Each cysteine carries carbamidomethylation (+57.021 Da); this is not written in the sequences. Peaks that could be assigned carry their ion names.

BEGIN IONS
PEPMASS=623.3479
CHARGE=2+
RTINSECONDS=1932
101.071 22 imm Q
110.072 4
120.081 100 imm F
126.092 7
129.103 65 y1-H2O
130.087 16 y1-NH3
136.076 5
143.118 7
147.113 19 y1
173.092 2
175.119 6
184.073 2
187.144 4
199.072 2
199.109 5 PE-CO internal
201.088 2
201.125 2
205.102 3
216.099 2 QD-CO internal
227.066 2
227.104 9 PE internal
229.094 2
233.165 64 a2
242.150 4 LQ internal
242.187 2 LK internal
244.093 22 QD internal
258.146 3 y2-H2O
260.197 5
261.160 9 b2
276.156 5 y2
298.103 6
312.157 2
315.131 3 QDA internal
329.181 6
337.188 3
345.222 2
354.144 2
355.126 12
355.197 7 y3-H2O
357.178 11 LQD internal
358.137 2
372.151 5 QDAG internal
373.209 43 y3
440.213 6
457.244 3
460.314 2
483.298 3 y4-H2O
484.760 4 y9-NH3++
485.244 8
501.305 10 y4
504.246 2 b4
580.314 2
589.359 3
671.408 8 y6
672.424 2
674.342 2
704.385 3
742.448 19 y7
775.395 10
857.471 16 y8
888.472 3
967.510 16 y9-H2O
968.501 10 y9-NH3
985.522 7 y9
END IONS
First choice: FLQDAGLKPEK
Conf.: secure
Share of listed intensity explained: 79%
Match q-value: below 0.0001
Protein: Glucose-6-phosphate isomerase (pgi, A0A0B7H033)
Protein positions: 227-237
Precursor neutral mass: 1244.681 Da

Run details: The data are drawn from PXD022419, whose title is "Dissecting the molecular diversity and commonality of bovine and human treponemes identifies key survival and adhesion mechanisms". Sample details: material: cell pellet. Enzyme: trypsin. What were the spectra measured on? Q Exactive.